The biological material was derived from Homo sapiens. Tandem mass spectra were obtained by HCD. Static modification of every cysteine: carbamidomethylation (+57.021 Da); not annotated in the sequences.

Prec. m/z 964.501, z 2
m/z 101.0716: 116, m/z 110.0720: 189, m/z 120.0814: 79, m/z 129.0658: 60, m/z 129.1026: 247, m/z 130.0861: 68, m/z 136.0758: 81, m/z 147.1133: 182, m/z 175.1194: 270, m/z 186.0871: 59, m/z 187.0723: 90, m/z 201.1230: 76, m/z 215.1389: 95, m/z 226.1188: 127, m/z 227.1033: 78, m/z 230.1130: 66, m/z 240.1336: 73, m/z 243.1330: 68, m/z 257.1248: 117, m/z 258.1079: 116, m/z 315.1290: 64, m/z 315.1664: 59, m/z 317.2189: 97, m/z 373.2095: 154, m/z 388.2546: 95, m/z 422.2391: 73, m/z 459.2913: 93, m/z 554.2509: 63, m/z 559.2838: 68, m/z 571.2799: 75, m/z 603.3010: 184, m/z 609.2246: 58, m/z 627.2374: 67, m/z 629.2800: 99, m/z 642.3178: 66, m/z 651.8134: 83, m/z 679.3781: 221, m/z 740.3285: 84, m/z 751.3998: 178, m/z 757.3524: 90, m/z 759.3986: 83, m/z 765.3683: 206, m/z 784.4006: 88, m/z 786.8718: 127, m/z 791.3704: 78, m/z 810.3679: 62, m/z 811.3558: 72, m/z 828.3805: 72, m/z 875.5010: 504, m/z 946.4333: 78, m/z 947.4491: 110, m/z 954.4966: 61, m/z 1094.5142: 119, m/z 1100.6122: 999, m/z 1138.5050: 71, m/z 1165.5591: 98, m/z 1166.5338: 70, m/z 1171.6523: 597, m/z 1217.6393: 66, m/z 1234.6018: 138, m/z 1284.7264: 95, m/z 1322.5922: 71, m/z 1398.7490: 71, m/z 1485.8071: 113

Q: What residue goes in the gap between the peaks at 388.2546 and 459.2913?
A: That is a gap of 71.0367, so it matches alanine (A) (residue mass 71.0371).

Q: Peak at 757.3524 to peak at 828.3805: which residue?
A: The gap equals 71.0281 and corresponds to alanine (A), which has a residue mass of 71.0371.

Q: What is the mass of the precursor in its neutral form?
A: Multiplying (m/z − 1.00728) by 2 gives a neutral mass of 1926.987 Da.

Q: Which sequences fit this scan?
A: GEAGQSNIAPQPVGYAAGLK
Probability: 99%

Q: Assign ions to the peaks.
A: 101.0716 Q immonium | 129.0658 internal AG | 129.1026 y(1)-H2O | 130.0861 y(1)-NH3 | 136.0758 Y immonium | 147.1133 y(1) | 186.0871 internal GQ | 187.0723 b(2) | 226.1188 internal PQ | 230.1130 a(3) | 257.1248 internal AGQ | 258.1079 b(3) | 315.1290 b(4) | 315.1664 internal SNI | 317.2189 y(3) | 388.2546 y(4) | 422.2391 internal PQPV | 459.2913 y(5) | 559.2838 internal PVGYAA | 627.2374 b(7)-NH3 | 679.3781 y(7) | 740.3285 b(8)-NH3 | 757.3524 b(8) | 810.3679 b(9)-H2O | 811.3558 b(9)-NH3 | 828.3805 b(9) | 875.5010 y(9) | 1100.6122 y(11) | 1171.6523 y(12) | 1284.7264 y(13) | 1398.7490 y(14) | 1485.8071 y(15)

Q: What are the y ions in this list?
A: y1, y3, y4, y5, y7, y9, y11, y12, y13, y14 and y15.

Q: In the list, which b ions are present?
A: b2, b3, b4, b8 and b9.

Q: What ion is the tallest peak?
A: m/z 1100.6122: y(11), the last 11 residues (PQPVGYAAGLK), charge 1+.